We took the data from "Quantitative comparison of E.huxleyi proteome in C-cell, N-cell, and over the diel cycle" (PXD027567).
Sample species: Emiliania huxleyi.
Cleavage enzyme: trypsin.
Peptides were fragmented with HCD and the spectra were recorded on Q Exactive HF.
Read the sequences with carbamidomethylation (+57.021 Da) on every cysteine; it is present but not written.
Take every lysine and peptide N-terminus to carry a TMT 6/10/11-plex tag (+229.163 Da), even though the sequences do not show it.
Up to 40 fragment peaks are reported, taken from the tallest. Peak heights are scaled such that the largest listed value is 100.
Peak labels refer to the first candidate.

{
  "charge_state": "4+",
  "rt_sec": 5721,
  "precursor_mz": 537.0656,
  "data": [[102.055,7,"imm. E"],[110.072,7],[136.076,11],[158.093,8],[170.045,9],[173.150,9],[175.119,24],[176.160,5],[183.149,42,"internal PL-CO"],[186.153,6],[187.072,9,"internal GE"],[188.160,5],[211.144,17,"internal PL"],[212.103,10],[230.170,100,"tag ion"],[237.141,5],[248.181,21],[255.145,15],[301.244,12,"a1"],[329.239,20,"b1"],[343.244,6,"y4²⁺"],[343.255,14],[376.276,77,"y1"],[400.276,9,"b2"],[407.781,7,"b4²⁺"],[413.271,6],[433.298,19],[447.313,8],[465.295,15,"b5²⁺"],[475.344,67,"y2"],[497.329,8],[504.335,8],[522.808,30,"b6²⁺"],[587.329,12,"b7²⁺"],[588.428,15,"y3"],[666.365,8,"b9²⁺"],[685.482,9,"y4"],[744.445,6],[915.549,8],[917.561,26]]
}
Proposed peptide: VAGKDDETGEPLVK
Estimated confidence: 99%
PTMs: only the fixed ones
Calculated mass: 2144.2297 Da
Precursor mass error: +1.7 ppm
Bonds covered: 11 of 13
Protein match: Adenylate kinase (EMIHUDRAFT_444171, R1CAB2)
Location: 173-186